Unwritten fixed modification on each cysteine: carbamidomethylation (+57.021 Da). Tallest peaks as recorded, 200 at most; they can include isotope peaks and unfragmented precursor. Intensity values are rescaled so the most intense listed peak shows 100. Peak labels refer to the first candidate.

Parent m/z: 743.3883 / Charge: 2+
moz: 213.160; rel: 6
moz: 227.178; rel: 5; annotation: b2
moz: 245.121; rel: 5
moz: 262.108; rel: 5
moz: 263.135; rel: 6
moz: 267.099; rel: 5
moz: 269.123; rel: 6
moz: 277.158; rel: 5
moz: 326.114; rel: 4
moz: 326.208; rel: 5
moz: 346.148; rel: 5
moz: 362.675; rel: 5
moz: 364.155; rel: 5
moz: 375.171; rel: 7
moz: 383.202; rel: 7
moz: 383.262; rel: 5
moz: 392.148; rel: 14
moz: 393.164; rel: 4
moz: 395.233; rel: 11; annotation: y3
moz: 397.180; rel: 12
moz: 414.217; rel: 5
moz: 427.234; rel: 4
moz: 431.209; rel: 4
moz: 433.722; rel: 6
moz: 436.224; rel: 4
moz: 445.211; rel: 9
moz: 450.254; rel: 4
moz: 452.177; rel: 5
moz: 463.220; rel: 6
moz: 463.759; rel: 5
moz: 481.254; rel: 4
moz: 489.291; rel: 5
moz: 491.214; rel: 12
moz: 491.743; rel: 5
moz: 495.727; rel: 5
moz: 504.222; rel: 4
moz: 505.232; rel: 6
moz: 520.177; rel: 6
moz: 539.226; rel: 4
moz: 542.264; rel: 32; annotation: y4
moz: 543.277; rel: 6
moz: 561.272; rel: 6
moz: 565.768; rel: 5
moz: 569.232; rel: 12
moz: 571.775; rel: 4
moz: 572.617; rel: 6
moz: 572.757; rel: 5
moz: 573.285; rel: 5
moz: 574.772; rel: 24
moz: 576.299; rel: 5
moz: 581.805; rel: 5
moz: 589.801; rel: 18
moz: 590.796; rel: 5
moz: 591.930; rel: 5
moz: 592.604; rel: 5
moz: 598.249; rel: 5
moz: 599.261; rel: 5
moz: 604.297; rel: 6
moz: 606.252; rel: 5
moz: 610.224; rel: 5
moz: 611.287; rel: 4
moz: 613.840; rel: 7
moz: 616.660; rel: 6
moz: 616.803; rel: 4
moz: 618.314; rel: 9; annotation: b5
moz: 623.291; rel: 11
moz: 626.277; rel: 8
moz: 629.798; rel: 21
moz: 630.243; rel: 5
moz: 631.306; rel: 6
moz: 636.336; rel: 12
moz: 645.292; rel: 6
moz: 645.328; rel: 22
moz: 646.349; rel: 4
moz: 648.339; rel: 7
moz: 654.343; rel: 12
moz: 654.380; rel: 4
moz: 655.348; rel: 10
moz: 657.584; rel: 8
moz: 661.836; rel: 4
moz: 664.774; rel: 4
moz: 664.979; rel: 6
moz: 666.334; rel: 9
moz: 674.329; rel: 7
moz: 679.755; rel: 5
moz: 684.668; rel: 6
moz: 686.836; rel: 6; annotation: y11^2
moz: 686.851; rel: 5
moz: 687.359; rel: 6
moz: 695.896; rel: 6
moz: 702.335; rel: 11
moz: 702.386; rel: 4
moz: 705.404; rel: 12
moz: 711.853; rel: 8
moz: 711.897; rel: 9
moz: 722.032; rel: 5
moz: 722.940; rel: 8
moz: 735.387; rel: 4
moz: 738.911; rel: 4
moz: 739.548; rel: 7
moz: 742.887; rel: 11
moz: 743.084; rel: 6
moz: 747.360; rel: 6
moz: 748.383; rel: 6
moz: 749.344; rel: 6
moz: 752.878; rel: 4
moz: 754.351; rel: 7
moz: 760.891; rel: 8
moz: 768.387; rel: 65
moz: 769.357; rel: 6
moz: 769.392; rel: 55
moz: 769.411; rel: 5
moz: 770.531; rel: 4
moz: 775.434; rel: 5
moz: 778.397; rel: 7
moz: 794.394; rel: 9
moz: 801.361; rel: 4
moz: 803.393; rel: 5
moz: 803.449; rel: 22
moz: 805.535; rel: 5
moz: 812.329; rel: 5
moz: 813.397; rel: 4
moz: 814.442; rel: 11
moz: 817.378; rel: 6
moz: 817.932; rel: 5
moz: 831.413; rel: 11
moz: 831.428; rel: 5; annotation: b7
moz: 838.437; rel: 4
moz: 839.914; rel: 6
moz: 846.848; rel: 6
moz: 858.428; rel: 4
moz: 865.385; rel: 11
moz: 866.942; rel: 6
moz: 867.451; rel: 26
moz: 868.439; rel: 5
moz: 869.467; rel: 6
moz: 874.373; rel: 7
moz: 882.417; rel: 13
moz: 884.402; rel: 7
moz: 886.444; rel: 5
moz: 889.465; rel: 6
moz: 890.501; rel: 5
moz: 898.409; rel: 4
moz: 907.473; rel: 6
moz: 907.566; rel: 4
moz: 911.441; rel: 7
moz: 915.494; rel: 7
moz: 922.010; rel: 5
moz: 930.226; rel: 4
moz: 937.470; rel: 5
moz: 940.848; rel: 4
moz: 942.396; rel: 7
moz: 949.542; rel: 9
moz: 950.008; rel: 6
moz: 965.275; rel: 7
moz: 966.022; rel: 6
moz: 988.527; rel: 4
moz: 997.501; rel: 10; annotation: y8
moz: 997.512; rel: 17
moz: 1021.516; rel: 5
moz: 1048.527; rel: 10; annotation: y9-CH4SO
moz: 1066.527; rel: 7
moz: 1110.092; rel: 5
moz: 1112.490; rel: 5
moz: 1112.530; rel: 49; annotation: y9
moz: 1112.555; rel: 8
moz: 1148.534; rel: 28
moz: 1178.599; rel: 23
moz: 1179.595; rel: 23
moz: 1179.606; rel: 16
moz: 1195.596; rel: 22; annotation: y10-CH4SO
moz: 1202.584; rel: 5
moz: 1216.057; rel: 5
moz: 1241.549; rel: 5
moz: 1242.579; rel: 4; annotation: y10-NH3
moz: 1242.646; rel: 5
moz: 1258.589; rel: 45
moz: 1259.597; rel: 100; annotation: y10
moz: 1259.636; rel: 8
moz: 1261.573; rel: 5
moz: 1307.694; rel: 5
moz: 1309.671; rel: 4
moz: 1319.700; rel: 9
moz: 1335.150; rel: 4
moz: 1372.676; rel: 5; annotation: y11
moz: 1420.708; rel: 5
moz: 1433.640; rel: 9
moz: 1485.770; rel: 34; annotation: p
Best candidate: ILFDEVNIM(+15.99)FTK [99%]
Formula: C69H108N14O20S
Error: +2.4 ppm
Explained intensity: 18%
Species: Chryseobacterium nematophagum
Neutral mass: 1484.762 Da

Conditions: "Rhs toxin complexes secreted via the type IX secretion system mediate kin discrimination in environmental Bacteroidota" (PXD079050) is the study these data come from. This one is from Chryseobacterium nematophagum. The sample: material: culture supernatant (secreted proteins); time: overnight culture; extract: TCA precipitation. Digested with trypsin. The instrument in this experiment was timsTOF HT.